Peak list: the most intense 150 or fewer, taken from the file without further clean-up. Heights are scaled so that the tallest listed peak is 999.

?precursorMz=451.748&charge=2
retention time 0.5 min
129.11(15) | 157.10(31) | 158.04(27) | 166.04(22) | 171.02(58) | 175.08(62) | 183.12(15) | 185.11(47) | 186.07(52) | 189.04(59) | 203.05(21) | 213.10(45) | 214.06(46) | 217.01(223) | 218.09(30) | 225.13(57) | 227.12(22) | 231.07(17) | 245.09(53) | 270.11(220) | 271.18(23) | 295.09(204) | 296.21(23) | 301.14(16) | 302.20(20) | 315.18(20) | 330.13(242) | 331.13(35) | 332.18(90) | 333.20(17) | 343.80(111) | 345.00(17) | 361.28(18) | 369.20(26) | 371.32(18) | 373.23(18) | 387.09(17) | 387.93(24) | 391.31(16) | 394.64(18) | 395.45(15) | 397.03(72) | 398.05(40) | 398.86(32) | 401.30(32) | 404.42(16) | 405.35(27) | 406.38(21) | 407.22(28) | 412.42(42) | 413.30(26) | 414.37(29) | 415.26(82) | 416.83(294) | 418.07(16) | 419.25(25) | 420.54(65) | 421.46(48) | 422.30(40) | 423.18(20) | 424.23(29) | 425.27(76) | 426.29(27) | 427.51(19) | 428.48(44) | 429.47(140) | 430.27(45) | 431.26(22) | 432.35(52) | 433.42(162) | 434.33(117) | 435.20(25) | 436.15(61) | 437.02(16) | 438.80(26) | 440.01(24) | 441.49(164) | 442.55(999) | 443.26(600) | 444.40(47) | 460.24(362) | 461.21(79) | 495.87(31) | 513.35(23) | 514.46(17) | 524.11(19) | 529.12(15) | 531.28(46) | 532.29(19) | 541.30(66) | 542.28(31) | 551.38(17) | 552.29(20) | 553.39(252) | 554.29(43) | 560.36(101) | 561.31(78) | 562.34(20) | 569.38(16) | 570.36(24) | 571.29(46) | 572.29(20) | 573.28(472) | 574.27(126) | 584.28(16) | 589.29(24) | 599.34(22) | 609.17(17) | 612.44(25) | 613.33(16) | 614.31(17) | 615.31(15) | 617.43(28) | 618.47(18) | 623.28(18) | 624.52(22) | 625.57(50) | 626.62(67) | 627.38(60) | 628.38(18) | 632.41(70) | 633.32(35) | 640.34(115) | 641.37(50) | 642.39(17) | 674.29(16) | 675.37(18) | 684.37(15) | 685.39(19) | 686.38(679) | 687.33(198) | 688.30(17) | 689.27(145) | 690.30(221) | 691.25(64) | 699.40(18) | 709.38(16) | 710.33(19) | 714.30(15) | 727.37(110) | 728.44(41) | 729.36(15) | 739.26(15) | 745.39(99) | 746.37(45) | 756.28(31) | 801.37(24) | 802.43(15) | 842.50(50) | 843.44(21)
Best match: TDLLQNAK (very strong, 99%)
Modified residues: none
Chemical formula: C38H67N11O14
Theoretical neutral mass: 901.4869 Da
Cleavages seen: 6 of 7
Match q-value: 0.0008
Stretches of unproven order: N6-A7
What each peak is: 442.55 p-H2O++, 686.38 y6, 573.28 y5, 460.24 y4, 330.13 b3, 217.01 b2, 687.33 y6 isotope, 574.27 y5 isotope, 343.80 y6++, 332.18 y3, 415.26 a4, 461.21 y4 isotope, 425.27 b4-H2O, 189.04 a2, 571.29 b5, 756.28 b7, 426.29 b4-H2O isotope, 801.37 y7, 302.20 a3, 572.29 b5 isotope, 802.43 y7 isotope

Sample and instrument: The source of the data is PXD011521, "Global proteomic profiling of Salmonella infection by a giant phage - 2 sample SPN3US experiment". Protein digestion was performed with trypsin. MS used: LTQ Orbitrap Velos. Low-resolution MS/MS; allow 0.5 m/z on fragment masses.